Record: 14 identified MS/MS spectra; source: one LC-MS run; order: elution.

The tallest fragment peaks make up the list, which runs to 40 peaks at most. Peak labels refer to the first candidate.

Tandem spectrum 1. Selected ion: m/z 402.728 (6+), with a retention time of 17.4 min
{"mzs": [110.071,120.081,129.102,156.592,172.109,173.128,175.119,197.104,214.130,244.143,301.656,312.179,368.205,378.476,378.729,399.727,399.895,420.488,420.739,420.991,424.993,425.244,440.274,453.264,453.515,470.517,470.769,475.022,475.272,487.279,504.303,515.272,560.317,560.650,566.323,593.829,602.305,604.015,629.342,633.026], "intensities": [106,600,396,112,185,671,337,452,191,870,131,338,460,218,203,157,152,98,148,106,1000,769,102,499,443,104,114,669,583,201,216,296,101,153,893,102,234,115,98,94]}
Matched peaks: 175.119 = y_1, 312.179 = y_2, 156.592 = y_2++, 440.274 = y_3, 504.303 = y_13+++, 566.323 = y_15+++, 604.015 = y_16+++, 633.026 = y_17+++, 214.130 = b_2, 368.205 = b_4, 515.272 = b_5, 602.305 = b_6, 301.656 = b_6++, 197.104 = b_2-NH3, 487.279 = a_5, 399.727 = p-H2O^6, 399.895 = p-NH3^6, 110.071 = imm H, 120.081 = imm F
Suggested sequence: GRPGFSIADKKRRTGCIGAKHR
Confidence: fairly high, 90%
Protein: Large ribosomal subunit protein uL5 (RPL11, P62913)
Taxon: Homo sapiens
Order taken from the database: G1-R2, P3-G4, A8-D9, K10-A19

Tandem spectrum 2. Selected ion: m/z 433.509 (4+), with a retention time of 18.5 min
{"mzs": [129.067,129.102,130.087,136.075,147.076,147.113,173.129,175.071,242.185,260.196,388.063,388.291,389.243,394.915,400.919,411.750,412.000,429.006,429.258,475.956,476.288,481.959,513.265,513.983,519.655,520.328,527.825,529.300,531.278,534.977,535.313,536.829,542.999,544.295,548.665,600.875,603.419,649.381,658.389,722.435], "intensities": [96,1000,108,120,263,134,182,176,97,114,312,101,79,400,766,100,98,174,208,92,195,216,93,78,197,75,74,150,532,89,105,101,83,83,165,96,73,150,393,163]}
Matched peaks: 147.113 = y_1, 260.196 = y_2, 388.291 = y_3, 603.419 = y_5, 600.875 = y_10++, 400.919 = y_10+++, 658.389 = y_11++, 722.435 = y_12++, 481.959 = y_12+++, 519.655 = y_13+++, 548.665 = y_14+++, 411.750 = y_14++++, 175.071 = b_2, 531.278 = b_5, 129.102 = y_1-H2O, 130.087 = y_1-NH3, 242.185 = y_2-H2O, 649.381 = y_11-H2O++, 513.265 = b_5-H2O, 147.076 = a_2, 429.006 = p-H2O++++, 412.000 = y_14++++ M+1, 429.258 = p-H2O++++ M+1
Suggested sequence: SSLKDERIQASKKLK
Confidence: high, 99%
Protein: 6-phosphogluconate dehydrogenase, decarboxylating (PGD, P52209)
Taxon: Homo sapiens
Order taken from the database: E6-A10, S11-K12

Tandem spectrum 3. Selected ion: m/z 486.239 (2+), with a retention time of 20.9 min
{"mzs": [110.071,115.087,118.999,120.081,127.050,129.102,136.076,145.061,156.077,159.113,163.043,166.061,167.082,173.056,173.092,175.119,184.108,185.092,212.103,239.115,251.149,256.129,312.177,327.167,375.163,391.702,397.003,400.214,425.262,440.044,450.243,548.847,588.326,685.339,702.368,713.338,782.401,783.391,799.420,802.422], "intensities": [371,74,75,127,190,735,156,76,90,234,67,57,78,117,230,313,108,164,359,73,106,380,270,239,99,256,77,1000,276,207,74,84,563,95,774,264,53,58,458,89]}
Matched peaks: 175.119 = y_1, 312.177 = y_2, 425.262 = y_3, 588.326 = y_4, 702.368 = y_5, 799.420 = y_6, 400.214 = y_6++, 173.056 = b_2, 685.339 = y_5-NH3, 782.401 = y_6-NH3, 391.702 = y_6-NH3++, 145.061 = a_2, 184.108 = int PN-CO, 212.103 = int PN, 251.149 = int LH, 375.163 = int PNY, 110.071 = imm H, 136.076 = imm Y
Suggested sequence: GDPNYLHR
Confidence: high, 99%
Protein: Serine/threonine-protein phosphatase 2A 65 kDa regulatory subunit A alpha isoform (PPP2R1A, P30153)
Taxon: Homo sapiens
Order taken from the database: G1-D2

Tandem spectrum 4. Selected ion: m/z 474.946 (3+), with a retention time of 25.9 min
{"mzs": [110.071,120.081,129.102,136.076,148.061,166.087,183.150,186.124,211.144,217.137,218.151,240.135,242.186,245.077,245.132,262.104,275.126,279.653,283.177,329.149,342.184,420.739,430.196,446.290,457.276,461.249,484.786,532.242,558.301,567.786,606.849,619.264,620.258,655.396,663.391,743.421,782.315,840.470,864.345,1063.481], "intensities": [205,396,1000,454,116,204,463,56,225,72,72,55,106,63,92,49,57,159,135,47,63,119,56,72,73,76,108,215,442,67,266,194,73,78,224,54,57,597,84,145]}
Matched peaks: 461.249 = y_5, 558.301 = y_6, 279.653 = y_6++, 743.421 = y_8, 840.470 = y_9, 420.739 = y_9++, 484.786 = y_10++, 606.849 = y_12++, 663.391 = y_13++, 211.144 = b_2, 342.184 = b_3, 183.150 = a_2, 186.124 = int GK, 217.137 = int LM-CO, 242.186 = int LK, 245.132 = int LM, 283.177 = int KPG
Suggested sequence: PLMLKPGKPAGRGT
Confidence: high, 99%
Protein: Copine-1 (CPNE1, Q99829)
Taxon: Homo sapiens
Order taken from the database: G7-K8, A10-T14

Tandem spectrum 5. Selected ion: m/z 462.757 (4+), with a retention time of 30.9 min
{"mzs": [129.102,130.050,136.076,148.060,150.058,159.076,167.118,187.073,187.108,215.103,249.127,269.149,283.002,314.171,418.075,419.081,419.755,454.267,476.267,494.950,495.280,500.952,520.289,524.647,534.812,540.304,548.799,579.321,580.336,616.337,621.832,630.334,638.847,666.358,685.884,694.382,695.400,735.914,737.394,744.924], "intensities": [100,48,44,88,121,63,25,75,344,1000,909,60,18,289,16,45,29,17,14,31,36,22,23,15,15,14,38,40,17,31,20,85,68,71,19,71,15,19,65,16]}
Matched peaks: 148.060 = y_1, 419.755 = b_7++, 520.289 = b_9++, 548.799 = b_10++, 630.334 = b_11++, 694.382 = b_12++, 500.952 = b_13+++, 130.050 = y_1-H2O, 454.267 = b_8-H2O++, 136.076 = imm Y
Suggested sequence: ARRIVQNSNGYKIVTE
Confidence: fairly high, 90%
Protein: UDP-glucose 6-dehydrogenase (UGDH, O60701)
Taxon: Homo sapiens
Order taken from the database: A1-N7, S8-N9, V14-T15

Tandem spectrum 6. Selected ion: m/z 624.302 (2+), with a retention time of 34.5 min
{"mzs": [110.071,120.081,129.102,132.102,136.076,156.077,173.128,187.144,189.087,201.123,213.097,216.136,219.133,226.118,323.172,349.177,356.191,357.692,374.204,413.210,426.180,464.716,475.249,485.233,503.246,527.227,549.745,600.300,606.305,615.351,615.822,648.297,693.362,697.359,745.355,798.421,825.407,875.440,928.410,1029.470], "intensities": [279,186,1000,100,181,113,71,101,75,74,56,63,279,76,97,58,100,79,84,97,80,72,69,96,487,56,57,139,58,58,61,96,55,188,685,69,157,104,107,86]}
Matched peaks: 132.102 = y_1, 219.133 = y_2, 648.297 = y_6, 745.355 = y_7, 374.204 = b_4, 503.246 = b_5, 600.300 = b_6, 697.359 = b_7, 349.177 = b_7++, 825.407 = b_8, 413.210 = b_8++, 928.410 = b_9, 464.716 = b_9++, 1029.470 = b_10, 201.123 = y_2-H2O, 356.191 = b_4-H2O, 485.233 = b_5-H2O, 549.745 = b_11-H2O++, 475.249 = a_5, 189.087 = int TS, 216.136 = int SK, 226.118 = int PQ, 323.172 = int PPQ, 426.180 = int PPQC, 527.227 = int PPQCT
Suggested sequence: SSKAEPPQCTSL
Confidence: high, 99%
Protein: Small ribosomal subunit protein RACK1 (RACK1, P63244)
Taxon: Homo sapiens
Order taken from the database: S1-A4

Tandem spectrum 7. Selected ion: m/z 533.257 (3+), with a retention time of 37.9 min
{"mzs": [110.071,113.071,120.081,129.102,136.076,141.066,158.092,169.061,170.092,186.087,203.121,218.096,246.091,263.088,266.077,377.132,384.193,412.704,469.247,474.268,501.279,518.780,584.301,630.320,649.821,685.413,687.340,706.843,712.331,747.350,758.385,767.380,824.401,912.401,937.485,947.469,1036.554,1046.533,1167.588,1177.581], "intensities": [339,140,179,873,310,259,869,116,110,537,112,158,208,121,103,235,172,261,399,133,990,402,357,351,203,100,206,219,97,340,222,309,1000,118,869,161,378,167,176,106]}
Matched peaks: 501.279 = y_4, 630.320 = y_5, 767.380 = y_6, 384.193 = y_6++, 824.401 = y_7, 412.704 = y_7++, 937.485 = y_8, 469.247 = y_8++, 1036.554 = y_9, 518.780 = y_9++, 1167.588 = y_10, 584.301 = y_10++, 649.821 = y_11++, 706.843 = y_12++, 186.087 = b_2, 169.061 = b_2-NH3, 158.092 = a_2, 218.096 = int NM-CO, 246.091 = int NM, 263.088 = int MM, 377.132 = int NMM, 110.071 = imm H
Suggested sequence: NANMMVLGHEPRQT
Confidence: high, 99%
Protein: 26S proteasome non-ATPase regulatory subunit 14 (PSMD14, O00487)
Taxon: Homo sapiens
Order taken from the database: N1-A2, P11-T14

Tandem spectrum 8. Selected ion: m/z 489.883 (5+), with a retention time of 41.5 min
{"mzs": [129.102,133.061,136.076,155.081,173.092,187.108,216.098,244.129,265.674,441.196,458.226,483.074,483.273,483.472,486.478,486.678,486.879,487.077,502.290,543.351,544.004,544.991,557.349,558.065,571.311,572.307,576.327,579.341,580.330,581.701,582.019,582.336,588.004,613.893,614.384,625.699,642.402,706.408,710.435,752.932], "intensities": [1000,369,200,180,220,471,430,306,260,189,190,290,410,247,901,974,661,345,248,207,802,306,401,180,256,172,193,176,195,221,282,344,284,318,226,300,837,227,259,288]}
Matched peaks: 133.061 = y_1, 265.674 = y_4++, 752.932 = y_12++, 502.290 = y_12+++, 544.991 = y_13+++, 588.004 = y_14+++, 625.699 = y_15+++, 706.408 = y_17+++, 458.226 = b_4, 571.311 = b_5, 244.129 = y_2-NH3, 441.196 = b_4-NH3, 486.478 = p-NH3^5, 136.076 = imm Y, 486.678 = p-NH3^5 M+1, 486.879 = p-NH3^5 M+2, 487.077 = p-NH3^5 M+3
Suggested sequence: KAEEILEKGLKVREYELRKN
Confidence: fairly high, 90%
Protein: Large ribosomal subunit protein uL5 (RPL11, P62913)
Taxon: Homo sapiens
Order taken from the database: K1-E3, G9-E16, L17-K19

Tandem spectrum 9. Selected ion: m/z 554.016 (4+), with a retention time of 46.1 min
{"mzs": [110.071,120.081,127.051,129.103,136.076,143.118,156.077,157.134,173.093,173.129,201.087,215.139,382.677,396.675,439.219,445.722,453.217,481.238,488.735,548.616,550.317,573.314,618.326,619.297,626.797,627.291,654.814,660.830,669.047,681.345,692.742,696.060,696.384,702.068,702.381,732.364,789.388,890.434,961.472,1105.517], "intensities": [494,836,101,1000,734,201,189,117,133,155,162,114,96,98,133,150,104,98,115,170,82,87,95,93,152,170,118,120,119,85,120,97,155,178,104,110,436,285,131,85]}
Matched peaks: 618.326 = y_5, 732.364 = y_6, 789.388 = y_7, 890.434 = y_8, 445.722 = y_8++, 961.472 = y_9, 481.238 = y_9++, 619.297 = y_11++, 654.814 = y_12++, 396.675 = b_6++, 453.217 = b_7++, 488.735 = b_8++, 1105.517 = b_9, 626.797 = b_10++, 201.087 = y_2-H2O, 173.093 = int AT, 110.071 = imm H, 120.081 = imm F, 136.076 = imm Y
Suggested sequence: GDYHRYLAEFATGNDRKEA
Confidence: high, 99%
Protein: 14-3-3 protein epsilon (YWHAE, P62258)
Taxon: Homo sapiens
Order taken from the database: G1-Y6, D15-A19

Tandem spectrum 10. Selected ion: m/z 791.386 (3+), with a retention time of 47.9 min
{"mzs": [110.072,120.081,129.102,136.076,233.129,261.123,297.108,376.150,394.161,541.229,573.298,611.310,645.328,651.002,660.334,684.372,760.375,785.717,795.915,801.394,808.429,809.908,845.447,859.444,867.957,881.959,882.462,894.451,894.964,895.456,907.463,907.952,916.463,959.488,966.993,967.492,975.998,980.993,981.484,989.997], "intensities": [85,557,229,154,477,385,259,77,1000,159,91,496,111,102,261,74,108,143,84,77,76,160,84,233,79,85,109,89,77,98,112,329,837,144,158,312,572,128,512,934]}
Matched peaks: 297.108 = y_2, 394.161 = y_3, 541.229 = y_4, 760.375 = b_13++, 809.908 = b_14++, 859.444 = b_15++, 916.463 = b_16++, 989.997 = b_17++, 376.150 = y_3-H2O, 801.394 = b_14-NH3++, 907.463 = b_16-H2O++, 907.952 = b_16-NH3++, 980.993 = b_17-H2O++, 981.484 = b_17-NH3++, 785.717 = p-NH3+++, 233.129 = int PY-CO, 261.123 = int PY, 120.081 = imm F, 136.076 = imm Y
Suggested sequence: TDSFRRRDTAQQGVVNFPYD
Confidence: fairly high, 90%
Protein: Sorcin (SRI, P30626)
Taxon: Homo sapiens
Order taken from the database: T1-G13, Y19-D20

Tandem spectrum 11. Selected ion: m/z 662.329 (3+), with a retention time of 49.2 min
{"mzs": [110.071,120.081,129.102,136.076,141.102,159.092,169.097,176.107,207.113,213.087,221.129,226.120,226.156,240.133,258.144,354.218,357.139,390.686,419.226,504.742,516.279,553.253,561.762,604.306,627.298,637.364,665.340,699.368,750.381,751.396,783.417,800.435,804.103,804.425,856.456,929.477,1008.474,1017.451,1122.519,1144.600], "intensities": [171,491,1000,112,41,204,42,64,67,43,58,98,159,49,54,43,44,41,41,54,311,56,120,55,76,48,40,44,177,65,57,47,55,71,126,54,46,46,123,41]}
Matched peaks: 419.226 = y_4, 516.279 = y_5, 750.381 = y_7, 665.340 = b_6, 390.686 = b_7++, 1008.474 = b_9, 504.742 = b_9++, 1122.519 = b_10, 561.762 = b_10++, 226.120 = b_2-H2O, 553.253 = b_10-NH3++, 110.071 = imm H, 120.081 = imm F
Suggested sequence: DKNGIHDLDNISFPKQGS
Confidence: fairly high, 90%
Protein: Proteasome subunit beta type-2 (PSMB2, P49721)
Taxon: Homo sapiens
Order taken from the database: D1-H6, L8-D9, S12-F13, K15-S18

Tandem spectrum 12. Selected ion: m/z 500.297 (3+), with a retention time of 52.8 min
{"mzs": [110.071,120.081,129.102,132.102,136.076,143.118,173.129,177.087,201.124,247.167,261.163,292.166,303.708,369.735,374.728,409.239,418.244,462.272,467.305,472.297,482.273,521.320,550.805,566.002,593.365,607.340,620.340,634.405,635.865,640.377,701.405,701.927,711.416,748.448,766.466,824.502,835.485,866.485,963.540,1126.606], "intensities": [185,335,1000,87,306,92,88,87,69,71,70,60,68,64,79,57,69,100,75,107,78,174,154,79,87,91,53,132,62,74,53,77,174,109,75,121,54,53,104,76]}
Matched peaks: 132.102 = y_1, 593.365 = y_5, 521.320 = b_5, 261.163 = b_5++, 634.405 = b_6, 748.448 = b_7, 374.728 = b_7++, 835.485 = b_8, 418.244 = b_8++, 963.540 = b_10, 482.273 = b_10++, 1126.606 = b_11, 409.239 = b_8-H2O++, 462.272 = int GYKI, 136.076 = imm Y
Suggested sequence: PPRAVINSAGYKIL
Confidence: high, 99%
Protein: Protein Niban 2 (NIBAN2, Q96TA1)
Taxon: Homo sapiens
Order taken from the database: P1-V5, K12-I13

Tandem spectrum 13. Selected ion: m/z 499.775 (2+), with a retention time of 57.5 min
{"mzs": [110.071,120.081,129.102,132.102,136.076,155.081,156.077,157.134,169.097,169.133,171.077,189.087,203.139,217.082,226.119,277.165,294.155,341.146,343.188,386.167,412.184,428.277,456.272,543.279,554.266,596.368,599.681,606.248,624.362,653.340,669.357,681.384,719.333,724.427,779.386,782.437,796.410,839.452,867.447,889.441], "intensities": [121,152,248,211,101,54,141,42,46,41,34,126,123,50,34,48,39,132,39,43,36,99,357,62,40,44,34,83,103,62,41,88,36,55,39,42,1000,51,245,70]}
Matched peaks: 132.102 = y_1, 203.139 = y_2, 543.279 = y_6, 343.188 = b_2, 456.272 = b_3, 277.165 = b_4++, 624.362 = b_5, 681.384 = b_6, 796.410 = b_7, 867.447 = b_8, 779.386 = b_7-NH3, 428.277 = a_3, 596.368 = a_5, 839.452 = a_8, 169.097 = int PA, 226.119 = int PAG, 341.146 = int PAGD, 412.184 = int PAGDA
Suggested sequence: RWLPAGDAL
Confidence: high, 99%
Protein: Elongation factor 2 (EEF2, P13639)
Taxon: Homo sapiens
Order taken from the database: R1-W2

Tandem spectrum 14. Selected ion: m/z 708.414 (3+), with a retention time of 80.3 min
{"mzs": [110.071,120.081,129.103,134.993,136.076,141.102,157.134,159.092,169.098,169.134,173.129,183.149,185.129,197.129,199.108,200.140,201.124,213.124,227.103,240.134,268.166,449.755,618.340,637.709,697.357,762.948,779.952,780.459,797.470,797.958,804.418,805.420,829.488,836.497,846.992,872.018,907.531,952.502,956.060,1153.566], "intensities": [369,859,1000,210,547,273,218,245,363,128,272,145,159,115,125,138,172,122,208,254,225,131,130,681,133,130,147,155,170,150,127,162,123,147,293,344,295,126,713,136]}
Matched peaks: 779.952 = y_14++, 836.497 = y_15++, 872.018 = y_16++, 907.531 = y_17++, 956.060 = y_18++, 637.709 = y_18+++, 213.124 = b_2, 201.124 = y_2-H2O, 185.129 = a_2, 240.134 = int PAA, 268.166 = int VPA, 780.459 = y_14++ M+1
Suggested sequence: (+42.01)-AVPAALILRESPSMKKAVSL
Confidence: fairly high, 90%
Protein: COMM domain-containing protein 10 (COMMD10, Q9Y6G5)
Taxon: Homo sapiens
Order taken from the database: A1-V2, I7-L20

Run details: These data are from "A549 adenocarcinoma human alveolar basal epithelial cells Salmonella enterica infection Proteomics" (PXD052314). The study's record names Escherichia coli and Homo sapiens. Recorded for this sample: strain: A549; material: cells. Enzyme field: none; sample not digested. Note that the data were acquired on Orbitrap Exploris 480 with HCD fragmentation.